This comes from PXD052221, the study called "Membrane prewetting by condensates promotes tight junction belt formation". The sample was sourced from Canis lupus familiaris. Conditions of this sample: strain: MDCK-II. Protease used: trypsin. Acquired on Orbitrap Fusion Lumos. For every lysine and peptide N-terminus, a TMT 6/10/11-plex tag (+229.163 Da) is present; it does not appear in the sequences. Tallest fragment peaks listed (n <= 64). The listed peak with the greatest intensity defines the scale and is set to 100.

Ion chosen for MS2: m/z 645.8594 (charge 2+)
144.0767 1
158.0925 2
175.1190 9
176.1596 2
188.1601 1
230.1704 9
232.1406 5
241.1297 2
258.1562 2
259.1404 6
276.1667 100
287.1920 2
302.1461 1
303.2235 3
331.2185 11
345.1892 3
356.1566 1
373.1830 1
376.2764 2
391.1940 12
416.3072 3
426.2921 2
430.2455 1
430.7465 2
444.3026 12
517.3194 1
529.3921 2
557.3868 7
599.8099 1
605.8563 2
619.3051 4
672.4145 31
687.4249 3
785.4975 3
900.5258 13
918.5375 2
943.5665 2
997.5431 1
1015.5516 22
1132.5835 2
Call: TLLDIDN(+0.98)TR
Probability: 0.90
Not ruled out: TLLDLDN(+0.98)TR (0.10)
Formula: C52[13C]4H96N13[15N]O20
Calculated mass: 1289.7030 Da
Precursor mass error: +1.0 ppm
Cleavages seen: 8 of 8
Order taken from the database: none
Matched peaks (best match): 158.09 y_1-NH3 | 175.12 y_1 | 230.17 tag ion | 258.16 y_2-H2O | 259.14 y_2-NH3 | 276.17 y_2 | 303.22 a_1 | 331.22 b_1 | 373.18 y_3-H2O | 391.19 y_3 | 416.31 a_2 | 426.29 b_2-H2O | 444.30 b_2 | 529.39 a_3 | 557.39 b_3 | 619.31 y_5 | 672.41 b_4 | 785.50 b_5 | 900.53 b_6 | 997.54 b_7-H2O | 1015.55 b_7